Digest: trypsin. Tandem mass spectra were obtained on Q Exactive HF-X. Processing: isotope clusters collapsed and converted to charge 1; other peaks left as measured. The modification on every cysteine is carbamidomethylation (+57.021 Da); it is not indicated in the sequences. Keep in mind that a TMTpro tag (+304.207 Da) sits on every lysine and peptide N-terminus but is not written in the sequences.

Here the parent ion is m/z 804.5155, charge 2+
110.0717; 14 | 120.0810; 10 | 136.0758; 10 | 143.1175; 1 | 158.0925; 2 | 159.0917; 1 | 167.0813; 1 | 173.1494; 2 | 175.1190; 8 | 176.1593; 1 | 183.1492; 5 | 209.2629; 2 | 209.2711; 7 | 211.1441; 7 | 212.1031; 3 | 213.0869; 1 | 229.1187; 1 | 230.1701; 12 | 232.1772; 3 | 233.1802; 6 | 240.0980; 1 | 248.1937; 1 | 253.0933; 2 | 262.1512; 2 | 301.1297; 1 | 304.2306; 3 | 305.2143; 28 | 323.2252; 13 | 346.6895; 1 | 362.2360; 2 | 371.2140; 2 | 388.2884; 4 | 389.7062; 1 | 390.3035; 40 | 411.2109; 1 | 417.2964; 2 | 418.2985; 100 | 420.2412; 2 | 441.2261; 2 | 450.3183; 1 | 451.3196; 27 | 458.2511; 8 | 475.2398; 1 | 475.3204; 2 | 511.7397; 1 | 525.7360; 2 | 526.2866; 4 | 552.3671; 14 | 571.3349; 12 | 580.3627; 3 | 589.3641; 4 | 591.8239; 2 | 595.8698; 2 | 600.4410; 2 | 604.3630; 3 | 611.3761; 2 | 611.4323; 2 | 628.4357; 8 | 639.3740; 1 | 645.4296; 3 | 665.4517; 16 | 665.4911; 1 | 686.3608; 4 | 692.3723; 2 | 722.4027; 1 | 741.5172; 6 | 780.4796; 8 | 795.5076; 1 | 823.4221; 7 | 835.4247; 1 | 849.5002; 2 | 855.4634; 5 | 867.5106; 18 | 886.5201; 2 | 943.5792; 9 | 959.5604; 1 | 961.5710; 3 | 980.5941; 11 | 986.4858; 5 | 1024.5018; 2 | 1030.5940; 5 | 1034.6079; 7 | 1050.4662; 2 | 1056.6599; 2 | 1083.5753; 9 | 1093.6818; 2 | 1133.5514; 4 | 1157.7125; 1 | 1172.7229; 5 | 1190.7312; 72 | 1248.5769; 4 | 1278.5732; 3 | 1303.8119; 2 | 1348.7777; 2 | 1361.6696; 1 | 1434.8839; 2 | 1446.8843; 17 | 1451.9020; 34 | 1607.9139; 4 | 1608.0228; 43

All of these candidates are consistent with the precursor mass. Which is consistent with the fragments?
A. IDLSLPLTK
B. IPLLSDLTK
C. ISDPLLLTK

The answer is B, IPLLSDLTK.

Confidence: secure
Fragment assignments:
  183.15 int(PL-CO)
  211.14 int(PL)
  229.12 int(DL)
  305.21 intact tag
  390.30 a1
  418.30 b1
  451.32 y1
  526.29 int(PLLSD)
  552.37 y2
  595.87 y8^2
  600.44 a3
  628.44 b3
  639.37 int(PLLSDL)
  665.45 y3
  741.52 b4
  780.48 y4
  795.51 p-H2O^2
  849.50 y5-H2O
  867.51 y5
  943.58 b6
  980.59 y6
  1056.66 b7
  1093.68 y7
  1157.71 b8
  1172.72 y8-H2O
  1190.73 y8
  1608.02 p